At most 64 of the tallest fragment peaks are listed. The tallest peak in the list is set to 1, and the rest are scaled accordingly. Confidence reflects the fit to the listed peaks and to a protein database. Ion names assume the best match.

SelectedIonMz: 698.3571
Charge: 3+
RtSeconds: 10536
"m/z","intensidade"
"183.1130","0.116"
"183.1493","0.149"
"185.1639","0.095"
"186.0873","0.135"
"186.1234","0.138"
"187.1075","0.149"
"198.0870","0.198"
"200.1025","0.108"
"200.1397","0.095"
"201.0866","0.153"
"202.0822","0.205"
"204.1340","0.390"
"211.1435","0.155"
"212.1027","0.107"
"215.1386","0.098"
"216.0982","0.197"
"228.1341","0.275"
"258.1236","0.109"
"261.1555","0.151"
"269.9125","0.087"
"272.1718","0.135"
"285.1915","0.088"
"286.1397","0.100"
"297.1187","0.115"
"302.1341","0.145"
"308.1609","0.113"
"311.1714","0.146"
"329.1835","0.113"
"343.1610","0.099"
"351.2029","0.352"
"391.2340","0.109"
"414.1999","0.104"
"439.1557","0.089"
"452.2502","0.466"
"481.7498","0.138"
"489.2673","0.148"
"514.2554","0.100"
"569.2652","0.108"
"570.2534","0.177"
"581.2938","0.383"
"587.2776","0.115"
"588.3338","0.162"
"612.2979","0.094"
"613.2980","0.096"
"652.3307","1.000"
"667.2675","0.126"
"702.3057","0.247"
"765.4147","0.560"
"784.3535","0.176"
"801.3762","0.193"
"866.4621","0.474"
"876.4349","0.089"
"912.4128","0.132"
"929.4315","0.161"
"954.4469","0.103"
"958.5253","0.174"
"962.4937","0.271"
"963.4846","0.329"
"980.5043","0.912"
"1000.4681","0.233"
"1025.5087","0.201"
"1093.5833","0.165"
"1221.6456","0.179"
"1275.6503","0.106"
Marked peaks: {"y2": 204.13, "y3": 351.20, "y4": 452.25, "y5": 581.29, "y6": 652.33, "y7": 765.41, "y8": 866.46, "y9": 980.50, "y10": 1093.58, "y12": 1221.65, "b2": 202.08, "b6": 587.28, "b7": 702.31, "b8": 801.38, "b10": 929.43, "b11": 1000.47, "y2-H2O": 186.12, "y2-NH3": 187.11, "y9-H2O": 962.49, "y9-NH3": 963.48, "y9-H2O++": 481.75, "y13-NH3": 1275.65, "b6-H2O": 569.27, "b6-NH3": 570.25, "b8-NH3": 784.35, "b10-NH3": 912.41, "int(TN-H2O)": 198.09, "int(AGA)": 200.10, "int(NI-CO)": 200.14, "int(AE)": 201.09, "int(TL)": 215.14, "int(TN)": 216.10, "int(NI)": 228.13, "int(DVA)": 286.14, "int(AET)": 302.13, "int(TNI-H2O)": 311.17, "int(TNI)": 329.18, "int(NID)": 343.16}
What it could be:
* SNGTNIDVAGAINTLAETFGK	firm, 99%
PTMs: none | Precursor error: +2.8 ppm | Matched intensity: 75% | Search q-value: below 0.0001 | From protein: Chlorosome envelope protein B (csmB, Q46383) | Neutral mass: 2092.049 Da

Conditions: The origin of the sample is Chlorobaculum tepidum TLS. The sample: material: whole cell lysate; time: 40 hours post incubation. Protein digestion was performed with trypsin. These are HCD spectra.